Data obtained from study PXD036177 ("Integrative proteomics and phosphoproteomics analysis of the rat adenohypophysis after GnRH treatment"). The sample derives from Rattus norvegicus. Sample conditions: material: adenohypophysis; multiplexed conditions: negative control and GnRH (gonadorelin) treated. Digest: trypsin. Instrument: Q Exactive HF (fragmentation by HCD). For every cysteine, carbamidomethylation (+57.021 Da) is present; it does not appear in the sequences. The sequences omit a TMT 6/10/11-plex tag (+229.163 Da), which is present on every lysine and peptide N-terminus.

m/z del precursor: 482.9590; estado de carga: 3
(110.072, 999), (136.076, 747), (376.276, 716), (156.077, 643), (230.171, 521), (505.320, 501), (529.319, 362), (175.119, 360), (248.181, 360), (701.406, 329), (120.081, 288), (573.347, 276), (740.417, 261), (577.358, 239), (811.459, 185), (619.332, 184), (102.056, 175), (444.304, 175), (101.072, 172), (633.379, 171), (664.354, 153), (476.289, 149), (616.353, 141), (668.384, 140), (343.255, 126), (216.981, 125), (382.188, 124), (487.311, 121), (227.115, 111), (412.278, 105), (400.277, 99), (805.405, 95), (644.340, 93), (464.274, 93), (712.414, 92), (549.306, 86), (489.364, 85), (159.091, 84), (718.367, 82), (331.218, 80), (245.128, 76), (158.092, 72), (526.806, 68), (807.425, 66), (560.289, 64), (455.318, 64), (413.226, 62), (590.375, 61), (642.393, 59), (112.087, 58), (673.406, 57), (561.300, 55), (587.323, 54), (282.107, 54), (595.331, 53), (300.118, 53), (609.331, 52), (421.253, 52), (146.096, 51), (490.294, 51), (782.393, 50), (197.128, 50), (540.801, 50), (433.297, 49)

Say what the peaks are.
376.28 = y1 | 230.17 = tag ion | 505.32 = y2 | 701.41 = b4 | 573.35 = b3 | 102.06 = Imm-E | 444.30 = b2 | 101.07 = Imm-Q | 633.38 = y3 | 616.35 = y3-NH3 | 487.31 = y2-H2O | 331.22 = b1 | 673.41 = a4

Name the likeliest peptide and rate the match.
TLEQLQEK, 99%

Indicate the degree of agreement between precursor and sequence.
By calculation the m/z is 482.9571, which means an error of +3.9 ppm.

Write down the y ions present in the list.
y1, y2 and y3.

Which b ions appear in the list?
b1, b2, b3 and b4.

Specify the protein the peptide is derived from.
RCG56048 (Brpf1, A6IBQ0), residues 639 to 646.